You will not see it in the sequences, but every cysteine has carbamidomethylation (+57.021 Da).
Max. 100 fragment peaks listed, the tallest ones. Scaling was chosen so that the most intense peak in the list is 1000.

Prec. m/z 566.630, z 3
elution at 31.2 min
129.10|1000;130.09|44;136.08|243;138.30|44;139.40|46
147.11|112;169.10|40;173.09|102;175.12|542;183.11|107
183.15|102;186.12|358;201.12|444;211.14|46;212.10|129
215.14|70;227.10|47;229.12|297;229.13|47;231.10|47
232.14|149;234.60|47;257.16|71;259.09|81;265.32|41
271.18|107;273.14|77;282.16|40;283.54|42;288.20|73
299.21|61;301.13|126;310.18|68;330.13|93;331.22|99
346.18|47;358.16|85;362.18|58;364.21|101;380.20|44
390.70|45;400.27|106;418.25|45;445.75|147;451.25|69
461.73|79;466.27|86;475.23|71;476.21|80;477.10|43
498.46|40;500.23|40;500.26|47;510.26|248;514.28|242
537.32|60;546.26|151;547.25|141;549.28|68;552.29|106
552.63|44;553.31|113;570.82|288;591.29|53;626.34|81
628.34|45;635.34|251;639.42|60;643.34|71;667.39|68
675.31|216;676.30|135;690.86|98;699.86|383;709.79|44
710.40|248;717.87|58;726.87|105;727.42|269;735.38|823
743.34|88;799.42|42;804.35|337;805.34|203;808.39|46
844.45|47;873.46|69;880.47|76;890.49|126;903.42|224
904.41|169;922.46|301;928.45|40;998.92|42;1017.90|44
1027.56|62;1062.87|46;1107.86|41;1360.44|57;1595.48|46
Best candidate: [Carbamyl]-GKAEELHYPLGERR - 0.99
Assigned peaks: 175.12 -> y1, 331.22 -> y2, 727.42 -> y6, 364.21 -> y6^2+, 890.49 -> y7, 445.75 -> y7^2+, 514.28 -> y8^2+, 570.82 -> y9^2+, 635.34 -> y10^2+, 699.86 -> y11^2+, 735.38 -> y12^2+, 799.42 -> y13^2+, 229.13 -> b2, 808.39 -> b7, 500.26 -> y4-17, 710.40 -> y6-17, 873.46 -> y7-17, 626.34 -> y10-18^2+, 690.86 -> y11-18^2+, 726.87 -> y12-17^2+, 212.10 -> b2-17, 282.16 -> b3-18, 330.13 -> int. AEE, 362.18 -> int. ELH-18, 380.20 -> int. ELH, 553.31 -> int. PLGER, 136.08 -> Imm-Y

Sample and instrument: Origin (species): Homo sapiens. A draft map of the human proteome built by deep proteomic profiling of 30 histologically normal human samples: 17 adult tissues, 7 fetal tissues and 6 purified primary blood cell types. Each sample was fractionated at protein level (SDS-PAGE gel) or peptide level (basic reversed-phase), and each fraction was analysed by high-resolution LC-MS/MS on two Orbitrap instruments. Recorded for this sample: clinical group: histologically normal; time: fetal; material: ovary; extract: basic reversed-phase peptide fractionation; method: basic reversed-phase fractionation, LTQ Orbitrap Elite; fraction: 13. Spectra were acquired by HCD fragmentation.